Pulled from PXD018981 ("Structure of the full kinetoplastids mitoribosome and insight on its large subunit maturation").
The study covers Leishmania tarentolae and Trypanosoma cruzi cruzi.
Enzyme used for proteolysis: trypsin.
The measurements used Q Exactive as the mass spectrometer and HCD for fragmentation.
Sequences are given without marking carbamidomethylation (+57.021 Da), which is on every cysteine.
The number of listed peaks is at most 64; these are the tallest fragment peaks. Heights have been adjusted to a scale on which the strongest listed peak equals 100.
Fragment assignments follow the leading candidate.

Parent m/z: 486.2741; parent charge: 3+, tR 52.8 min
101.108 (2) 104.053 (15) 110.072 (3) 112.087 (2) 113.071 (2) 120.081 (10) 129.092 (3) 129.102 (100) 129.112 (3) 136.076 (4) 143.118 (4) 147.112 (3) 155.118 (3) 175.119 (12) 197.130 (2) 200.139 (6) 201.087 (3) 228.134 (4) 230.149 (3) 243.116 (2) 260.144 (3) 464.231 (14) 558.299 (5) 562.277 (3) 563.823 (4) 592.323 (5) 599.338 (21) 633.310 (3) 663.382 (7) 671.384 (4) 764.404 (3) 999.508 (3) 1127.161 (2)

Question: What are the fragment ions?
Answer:
* 175.12 = y1
* 558.30 = y5
* 671.38 = y6
* 563.82 = y10++
* 599.34 = y11++
* 663.38 = y12++
* 260.14 = b2
* 243.12 = b2-NH3
* 101.11 = imm(K)
* 104.05 = imm(M)
* 112.09 = imm(R-NH3)
* 129.11 = imm(R)

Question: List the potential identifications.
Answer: MKAELGRLPANTR (0.99)

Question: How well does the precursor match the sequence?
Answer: Theory gives m/z 486.2733; the error is then +1.7 ppm.

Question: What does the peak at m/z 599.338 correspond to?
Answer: Ion: y11++. m/z: 599.338. Corresponds to the last 11 residues (AELGRLPANTR), charge 2+.

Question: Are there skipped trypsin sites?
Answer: Yes; the enzyme missed 2, after K2 and R7.

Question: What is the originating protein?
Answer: 40S ribosomal protein S8 (LtaPh_2422421, A0A640KH70, Leishmania tarentolae), residues 25 to 37.